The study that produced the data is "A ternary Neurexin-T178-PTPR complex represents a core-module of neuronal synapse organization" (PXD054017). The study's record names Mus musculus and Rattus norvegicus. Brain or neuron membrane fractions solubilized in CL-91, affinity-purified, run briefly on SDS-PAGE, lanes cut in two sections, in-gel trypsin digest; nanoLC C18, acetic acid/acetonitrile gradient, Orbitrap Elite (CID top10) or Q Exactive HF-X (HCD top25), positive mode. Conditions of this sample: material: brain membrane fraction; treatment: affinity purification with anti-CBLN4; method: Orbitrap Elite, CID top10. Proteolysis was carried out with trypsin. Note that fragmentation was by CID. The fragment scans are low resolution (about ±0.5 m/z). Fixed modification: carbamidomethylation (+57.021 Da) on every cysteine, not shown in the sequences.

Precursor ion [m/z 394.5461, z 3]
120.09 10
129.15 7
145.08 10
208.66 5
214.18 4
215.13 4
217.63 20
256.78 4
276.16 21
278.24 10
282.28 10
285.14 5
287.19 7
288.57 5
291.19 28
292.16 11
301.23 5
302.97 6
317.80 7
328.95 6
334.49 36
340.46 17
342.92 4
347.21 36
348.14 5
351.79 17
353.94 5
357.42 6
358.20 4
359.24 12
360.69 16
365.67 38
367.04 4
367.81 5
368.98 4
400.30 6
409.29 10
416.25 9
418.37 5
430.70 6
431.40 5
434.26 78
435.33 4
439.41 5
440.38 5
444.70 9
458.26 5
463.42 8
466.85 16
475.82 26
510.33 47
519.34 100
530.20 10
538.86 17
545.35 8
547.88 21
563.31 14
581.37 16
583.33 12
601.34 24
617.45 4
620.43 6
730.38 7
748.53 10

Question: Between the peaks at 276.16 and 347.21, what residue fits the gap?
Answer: Observed difference: 71.05. Matching residue: alanine (A). Residue mass: 71.04.

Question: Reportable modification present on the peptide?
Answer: None to report.

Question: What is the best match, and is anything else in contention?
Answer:
#1 SGSAKVAFSATR (prob. 99%)

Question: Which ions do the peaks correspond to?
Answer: immonium F = 120.09; b2+ = 145.08; b3-H2O+ = 214.18; y4++ = 217.63; y2+ = 276.16; b4-H2O+ = 285.14; y5++ = 291.19; b7++ = 301.23; y3+ = 347.21; y11+++ or b8-H2O++ = 365.67; b9-H2O++ = 409.29; y4-H2O+ = 416.25; b9++ = 418.37; y4+ = 434.26; y4+ iso1 = 435.33; b10-H2O++ = 444.70; y9-H2O++ = 466.85; y9++ = 475.82; y10-H2O++ = 510.33; y10++ = 519.34; b6+ = 530.20; y11-H2O++ = 538.86; y11++ = 547.88; y5-H2O+ = 563.31; y5+ = 581.37; b7-H2O+ = 583.33; b7+ = 601.34; b8-H2O+ = 730.38; b8+ = 748.53

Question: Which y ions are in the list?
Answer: y2, y3, y4, y5, y9, y10 and y11.

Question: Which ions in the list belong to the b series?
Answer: b2, b6, b7, b8 and b9.